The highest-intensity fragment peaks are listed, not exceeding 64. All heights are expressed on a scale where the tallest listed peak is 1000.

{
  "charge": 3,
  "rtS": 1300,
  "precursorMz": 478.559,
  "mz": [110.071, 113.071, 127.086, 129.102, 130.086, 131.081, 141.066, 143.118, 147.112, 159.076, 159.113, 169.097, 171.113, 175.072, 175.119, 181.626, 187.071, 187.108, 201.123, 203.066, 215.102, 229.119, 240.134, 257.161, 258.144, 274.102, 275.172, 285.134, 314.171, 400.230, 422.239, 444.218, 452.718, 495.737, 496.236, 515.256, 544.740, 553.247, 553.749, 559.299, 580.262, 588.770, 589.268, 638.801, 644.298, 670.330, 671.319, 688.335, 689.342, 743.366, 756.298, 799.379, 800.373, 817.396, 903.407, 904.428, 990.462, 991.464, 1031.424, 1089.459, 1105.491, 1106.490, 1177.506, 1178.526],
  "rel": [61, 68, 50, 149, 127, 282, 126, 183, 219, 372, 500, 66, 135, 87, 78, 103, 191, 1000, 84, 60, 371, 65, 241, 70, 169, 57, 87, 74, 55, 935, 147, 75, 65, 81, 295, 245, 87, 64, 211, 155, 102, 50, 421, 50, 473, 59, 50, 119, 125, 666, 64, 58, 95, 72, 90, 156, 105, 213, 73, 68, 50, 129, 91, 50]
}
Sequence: ASVADSSQEHFQK (99%)
Chemical formula: C60H92N18O23
Calculated monoisotopic mass: 1432.6583 Da
Share of listed intensity explained: 29%
Cleavages seen: 9 of 12
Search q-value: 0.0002
Observed mass: 1432.655 Da
Termini: one end was not made by the enzyme
Residues the ladder does not order: A1-S2, S6-Q8
Peak identities:
147.112,y(1)+ +K
275.172,y(2)+ +Q
422.239,y(3)+ +F
559.299,y(4)+ +H
688.335,y(5)+ +E
990.462,y(8)+ +SSQ
495.737,y(8)++
1105.491,y(9)+ +D
553.247,y(9)++
588.770,y(10)++ +A
159.076,b(2)+ +AS
258.144,b(3)+ +V
444.218,b(5)+ +AD
580.262,b(11)++
129.102,y(1)-H2O+
130.086,y(1)-NH3+
257.161,y(2)-H2O+
670.330,y(5)-H2O+
671.319,y(5)-NH3+
799.379,y(6)-NH3+
544.740,y(9)-NH3++
141.066,b(2)-H2O+
240.134,b(3)-H2O+
131.081,a(2)+
274.102,internal ADS
110.071,imm H

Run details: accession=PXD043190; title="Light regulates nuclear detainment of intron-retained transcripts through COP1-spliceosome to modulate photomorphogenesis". This one is from Arabidopsis thaliana. Protease used: trypsin. Mass spectrometer: Orbitrap Fusion. Fragmentation method: HCD.